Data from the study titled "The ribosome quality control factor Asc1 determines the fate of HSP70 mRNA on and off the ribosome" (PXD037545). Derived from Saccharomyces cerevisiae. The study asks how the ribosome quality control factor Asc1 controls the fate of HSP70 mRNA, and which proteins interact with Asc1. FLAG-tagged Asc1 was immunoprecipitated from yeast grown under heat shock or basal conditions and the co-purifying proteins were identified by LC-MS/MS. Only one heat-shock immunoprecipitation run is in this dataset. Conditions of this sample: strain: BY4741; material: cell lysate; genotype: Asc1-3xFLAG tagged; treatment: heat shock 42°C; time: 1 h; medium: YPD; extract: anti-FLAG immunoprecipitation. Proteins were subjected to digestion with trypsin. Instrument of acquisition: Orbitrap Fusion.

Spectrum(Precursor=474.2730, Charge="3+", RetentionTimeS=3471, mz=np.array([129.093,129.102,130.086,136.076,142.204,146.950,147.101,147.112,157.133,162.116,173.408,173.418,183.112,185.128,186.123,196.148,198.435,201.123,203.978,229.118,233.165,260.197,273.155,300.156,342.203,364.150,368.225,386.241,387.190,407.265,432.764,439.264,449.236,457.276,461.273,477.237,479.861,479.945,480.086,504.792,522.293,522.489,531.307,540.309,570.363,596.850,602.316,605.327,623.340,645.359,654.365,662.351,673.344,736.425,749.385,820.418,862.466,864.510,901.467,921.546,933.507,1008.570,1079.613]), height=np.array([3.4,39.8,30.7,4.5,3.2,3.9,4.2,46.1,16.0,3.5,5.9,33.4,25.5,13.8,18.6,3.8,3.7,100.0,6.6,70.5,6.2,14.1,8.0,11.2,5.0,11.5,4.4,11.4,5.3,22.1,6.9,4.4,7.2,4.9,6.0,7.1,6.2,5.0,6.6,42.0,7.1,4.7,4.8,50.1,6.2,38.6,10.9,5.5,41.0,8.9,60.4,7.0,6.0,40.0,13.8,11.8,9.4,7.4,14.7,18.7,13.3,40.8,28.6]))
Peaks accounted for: y1+ +K = 147.112, y2+ +I = 260.197, y3+ +F = 407.265, y4+ +D = 522.293, y5+ +T = 623.340, y6+ +I = 736.425, y7+ +K = 864.510, y7++ = 432.764, y8+ +G = 921.546, y8++ = 461.273, y9+ +S = 1008.570, y9++ = 504.792, y10+ +A = 1079.613, y10++ = 540.309, y11++ +L = 596.850, y12++ +D = 654.365, b2+ +ID = 229.118, b3+ +L = 342.203, y1-H2O+ = 129.102, y1-NH3+ = 130.086, y5-H2O+ = 605.327, y10-H2O++ = 531.307, y12-H2O++ = 645.359, a2+ = 201.123, LA-CO internal = 157.133, LA internal = 185.128, GK internal = 186.123, SGK internal = 273.155, DLA internal = 300.156, TDF internal = 364.150, SGKI internal = 386.241, DLAS internal = 387.190, ITDF internal = 477.237
ID: IDLASGKITDFIK (99%)
Modifications: none
Mass error: -0.1 ppm
Backbone bonds with an ion: 12 of 12
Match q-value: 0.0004
Source protein: Small ribosomal subunit protein eS4B (RPS4B, P0CX36)
Taxon: Saccharomyces cerevisiae
Measured neutral mass: 1419.797 Da
Order taken from the database: none